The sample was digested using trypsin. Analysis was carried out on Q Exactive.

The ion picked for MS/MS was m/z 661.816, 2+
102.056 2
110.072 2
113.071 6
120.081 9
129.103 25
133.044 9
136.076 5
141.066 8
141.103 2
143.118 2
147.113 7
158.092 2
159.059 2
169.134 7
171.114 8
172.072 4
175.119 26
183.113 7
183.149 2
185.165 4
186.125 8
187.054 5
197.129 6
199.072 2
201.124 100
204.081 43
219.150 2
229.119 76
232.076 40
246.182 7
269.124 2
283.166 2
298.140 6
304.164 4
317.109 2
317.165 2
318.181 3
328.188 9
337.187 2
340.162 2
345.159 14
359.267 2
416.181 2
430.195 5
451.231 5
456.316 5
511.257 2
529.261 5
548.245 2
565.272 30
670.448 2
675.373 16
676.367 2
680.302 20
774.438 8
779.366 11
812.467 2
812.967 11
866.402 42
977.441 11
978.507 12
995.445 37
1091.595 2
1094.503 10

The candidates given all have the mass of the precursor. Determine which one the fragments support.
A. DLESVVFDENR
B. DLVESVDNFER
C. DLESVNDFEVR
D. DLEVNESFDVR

(B)
Count of matched b and y ions: 5 for A, 11 for B, 4 for C and 4 for D.

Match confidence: 99%
Fragment assignments:
mz,ion
175.119,y1
304.164,y2
451.231,y3
565.272,y4
680.302,y5
779.366,y6
866.402,y7
995.445,y8
1094.503,y9
229.119,b2
328.188,b3
158.092,y1-NH3
548.245,y4-NH3
977.441,y8-H2O
201.124,a2
416.181,int. SVDN
102.056,E immonium
120.081,F immonium